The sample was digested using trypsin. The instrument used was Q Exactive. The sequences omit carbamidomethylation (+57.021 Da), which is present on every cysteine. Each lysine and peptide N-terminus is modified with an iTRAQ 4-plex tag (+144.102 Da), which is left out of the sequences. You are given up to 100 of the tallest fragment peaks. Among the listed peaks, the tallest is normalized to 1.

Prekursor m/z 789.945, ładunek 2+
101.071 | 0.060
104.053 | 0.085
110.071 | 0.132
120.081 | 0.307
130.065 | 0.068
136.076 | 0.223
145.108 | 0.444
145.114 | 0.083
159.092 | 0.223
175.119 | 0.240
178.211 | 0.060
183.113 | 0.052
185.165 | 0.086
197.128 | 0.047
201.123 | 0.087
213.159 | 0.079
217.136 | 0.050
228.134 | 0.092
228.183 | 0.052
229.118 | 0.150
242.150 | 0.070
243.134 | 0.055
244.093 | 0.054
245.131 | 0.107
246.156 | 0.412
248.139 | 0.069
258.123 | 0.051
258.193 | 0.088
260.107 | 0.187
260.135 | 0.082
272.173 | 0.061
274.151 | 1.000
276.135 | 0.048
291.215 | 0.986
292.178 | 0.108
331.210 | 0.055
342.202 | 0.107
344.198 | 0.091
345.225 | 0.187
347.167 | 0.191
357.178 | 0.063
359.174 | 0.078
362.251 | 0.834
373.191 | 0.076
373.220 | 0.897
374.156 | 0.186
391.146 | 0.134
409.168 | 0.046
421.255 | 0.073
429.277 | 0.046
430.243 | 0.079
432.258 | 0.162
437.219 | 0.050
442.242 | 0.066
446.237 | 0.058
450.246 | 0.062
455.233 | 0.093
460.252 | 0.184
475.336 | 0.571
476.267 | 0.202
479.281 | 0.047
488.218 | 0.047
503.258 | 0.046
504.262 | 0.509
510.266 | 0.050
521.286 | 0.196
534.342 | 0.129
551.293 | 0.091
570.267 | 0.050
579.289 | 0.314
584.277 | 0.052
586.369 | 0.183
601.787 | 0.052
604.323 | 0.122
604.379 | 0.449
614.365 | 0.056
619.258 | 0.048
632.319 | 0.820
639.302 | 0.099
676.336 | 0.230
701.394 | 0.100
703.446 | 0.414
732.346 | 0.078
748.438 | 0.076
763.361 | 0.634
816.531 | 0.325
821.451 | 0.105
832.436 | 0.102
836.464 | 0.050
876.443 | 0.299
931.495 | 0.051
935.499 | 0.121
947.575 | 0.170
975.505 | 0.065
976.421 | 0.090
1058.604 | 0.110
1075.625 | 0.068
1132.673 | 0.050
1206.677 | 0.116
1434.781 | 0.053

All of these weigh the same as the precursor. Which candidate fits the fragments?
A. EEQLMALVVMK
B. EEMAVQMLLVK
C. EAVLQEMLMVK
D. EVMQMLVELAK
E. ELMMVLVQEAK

Answer D: EVMQMLVELAK. b and y ions matched in the spectrum: 2 for A, 2 for B, 2 for C, 16 for D and 3 for E.

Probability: 99%
What each peak is: {"101.07": "immonium Q", "104.05": "immonium M", "145.11": "cleaved tag", "185.17": "int LV-CO", "201.12": "int VE-CO", "213.16": "int LV", "217.14": "int ML-CO", "229.12": "int VE", "243.13": "int EL", "245.13": "int ML", "246.16": "a1", "260.11": "int MQ", "274.15": "b1", "291.22": "y1", "342.20": "int LVE", "344.20": "int MLV", "345.23": "a2", "359.17": "int VMQ", "362.25": "y2", "373.19": "int QML", "373.22": "b2", "391.15": "int MQM", "475.34": "y3", "476.27": "a3", "504.26": "b3", "586.37": "y4-H2O", "604.32": "a4", "604.38": "y4", "632.32": "b4", "703.45": "y5", "763.36": "b5", "816.53": "y6", "876.44": "b6", "947.58": "y7", "975.51": "b7", "1058.60": "y8-NH3", "1075.63": "y8", "1206.68": "y9"}